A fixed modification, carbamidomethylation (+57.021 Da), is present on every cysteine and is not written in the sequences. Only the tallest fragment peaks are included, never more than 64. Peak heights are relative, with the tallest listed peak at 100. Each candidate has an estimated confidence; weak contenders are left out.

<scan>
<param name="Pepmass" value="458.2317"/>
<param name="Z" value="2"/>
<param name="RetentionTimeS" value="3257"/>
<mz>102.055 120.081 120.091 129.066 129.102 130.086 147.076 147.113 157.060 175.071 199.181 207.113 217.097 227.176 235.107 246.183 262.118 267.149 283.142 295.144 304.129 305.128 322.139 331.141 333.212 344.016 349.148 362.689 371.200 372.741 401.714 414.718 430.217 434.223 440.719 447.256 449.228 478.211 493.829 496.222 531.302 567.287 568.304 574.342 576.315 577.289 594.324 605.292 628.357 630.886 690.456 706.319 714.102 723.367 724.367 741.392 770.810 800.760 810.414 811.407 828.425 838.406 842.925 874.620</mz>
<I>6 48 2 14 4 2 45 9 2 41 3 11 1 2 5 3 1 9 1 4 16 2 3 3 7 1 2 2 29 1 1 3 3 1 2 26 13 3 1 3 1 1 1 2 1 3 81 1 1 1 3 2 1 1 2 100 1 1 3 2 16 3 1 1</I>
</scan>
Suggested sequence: SSFFNSVK
Est. probability: 0.99
Runners-up: n/a
Mods: none | Chemical formula: C42H62N10O13 | Precursor mass error: -1.0 ppm | Precursor neutral mass: 914.449 Da | Stretches of unproven order: none
Interpreted peaks:
ion	m/z
imm. F	120.081
y1-H2O	129.102
y1-NH3	130.086
a2	147.076
y1	147.113
b2-H2O	157.060
b2	175.071
internal-SF-CO	207.113
internal-SF-H2O	217.097
internal-SF	235.107
y2	246.183
internal-FN	262.118
internal-FF-CO	267.149
internal-FF	295.144
b3-H2O	304.129
b3	322.139
internal-FNS-H2O	331.141
y3	333.212
internal-FNS	349.148
y6-NH3 2+	362.689
y6 2+	371.200
y7 2+	414.718
y4	447.256
precursor-H2O 2+	449.228
internal-SFFN	496.222
y5-H2O	576.315
y5	594.324
y6-NH3	724.367
y6	741.392
y7-H2O	810.414
y7	828.425

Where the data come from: The spectra were recorded with HCD fragmentation. Sample: chemically synthesised peptides.